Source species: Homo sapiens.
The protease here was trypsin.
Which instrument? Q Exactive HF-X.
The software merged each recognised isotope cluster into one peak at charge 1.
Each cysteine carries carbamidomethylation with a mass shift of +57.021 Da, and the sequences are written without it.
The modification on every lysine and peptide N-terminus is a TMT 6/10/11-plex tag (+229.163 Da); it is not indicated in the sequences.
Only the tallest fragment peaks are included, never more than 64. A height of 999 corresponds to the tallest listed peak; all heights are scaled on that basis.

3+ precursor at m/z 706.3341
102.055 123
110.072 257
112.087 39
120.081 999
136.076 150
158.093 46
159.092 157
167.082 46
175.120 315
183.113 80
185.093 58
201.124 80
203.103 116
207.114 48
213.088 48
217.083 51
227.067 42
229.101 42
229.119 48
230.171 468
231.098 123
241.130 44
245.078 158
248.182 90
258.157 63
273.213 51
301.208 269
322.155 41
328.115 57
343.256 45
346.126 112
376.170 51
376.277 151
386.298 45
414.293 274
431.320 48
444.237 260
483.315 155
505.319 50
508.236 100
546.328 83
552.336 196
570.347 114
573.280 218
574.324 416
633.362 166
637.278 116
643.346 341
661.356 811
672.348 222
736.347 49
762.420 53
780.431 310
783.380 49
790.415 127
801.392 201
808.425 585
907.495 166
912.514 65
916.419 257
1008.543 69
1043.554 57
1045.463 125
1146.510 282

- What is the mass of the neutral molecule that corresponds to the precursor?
  Evaluating 3 × (m/z − 1.00728) gives 2115.980 Da.

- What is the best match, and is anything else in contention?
  * ALCSFVTEDEVEWM(ox)R: 99%

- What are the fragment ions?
  imm E 102.055
imm R-NH3 112.087
imm F 120.081
y1-NH3+ 158.093
imm W 159.092
y1+ 175.120
int(VT-H2O) 183.113
int(VT) 201.124
int(TE-CO) 203.103
int(TE-H2O) 213.088
int(ED-CO) 217.083
int(ED-H2O) 227.067
int(EV) 229.119
tag ion 230.171
int(TE) 231.098
int(ED) 245.078
y2-CH4SO+ 258.157
a1+ 273.213
b1+ 301.208
y2+ 322.155
int(TED-H2O) 328.115
int(TED) 346.126
a2+ 386.298
b2+ 414.293
y3-CH4SO+ 444.237
y3+ 508.236
a3+ 546.328
y4-CH4SO+ 573.280
b3+ 574.324
a4+ 633.362
y4+ 637.278
b4-H2O+ 643.346
b4+ 661.356
y5-CH4SO+ 672.348
y5+ 736.347
a5+ 780.431
b5-H2O+ 790.415
y6-CH4SO+ 801.392
b5+ 808.425
b6+ 907.495
y7-CH4SO+ 916.419
b7+ 1008.543
y8-CH4SO+ 1045.463
y9-CH4SO+ 1146.510

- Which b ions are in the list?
  b1, b2, b3, b4, b5, b6 and b7.